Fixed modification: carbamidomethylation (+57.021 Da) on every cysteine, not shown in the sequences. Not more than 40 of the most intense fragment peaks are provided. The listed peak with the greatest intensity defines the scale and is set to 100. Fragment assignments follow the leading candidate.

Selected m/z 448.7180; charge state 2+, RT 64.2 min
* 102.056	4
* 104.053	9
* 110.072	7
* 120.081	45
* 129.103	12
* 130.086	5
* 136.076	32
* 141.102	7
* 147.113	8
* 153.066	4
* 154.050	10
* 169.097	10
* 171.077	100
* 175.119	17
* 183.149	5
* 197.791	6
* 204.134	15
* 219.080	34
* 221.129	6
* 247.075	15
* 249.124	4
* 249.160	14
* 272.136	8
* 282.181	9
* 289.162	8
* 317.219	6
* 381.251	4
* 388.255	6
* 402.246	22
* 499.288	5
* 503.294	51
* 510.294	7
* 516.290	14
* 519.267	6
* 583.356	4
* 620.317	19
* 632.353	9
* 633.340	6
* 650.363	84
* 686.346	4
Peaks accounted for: 175.119 y1+, 289.162 y2+, 402.246 y3+, 503.294 y4+, 650.363 y5+, 247.075 b2+, 272.136 y2-NH3+, 632.353 y5-H2O+, 633.340 y5-NH3+, 219.080 a2+, 221.129 int(FT-CO), 249.124 int(FT), 104.053 imm. M, 120.081 imm. F
Proposed peptide: N[Deamidated]MFTINR - very high
PTMs: deamidation on N1
Elemental formula: C38H61N11O12S
Error: -0.8 ppm
Share of listed intensity explained: 50%
Backbone bonds with an ion: 5 of 6
From protein: Cadherin-1 (CDH1, P12830)
Protein's organism: Homo sapiens
Residues the ladder does not order: N1-M2

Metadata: Sample origin: Homo sapiens. Cleaved with trypsin. Fragmented by HCD.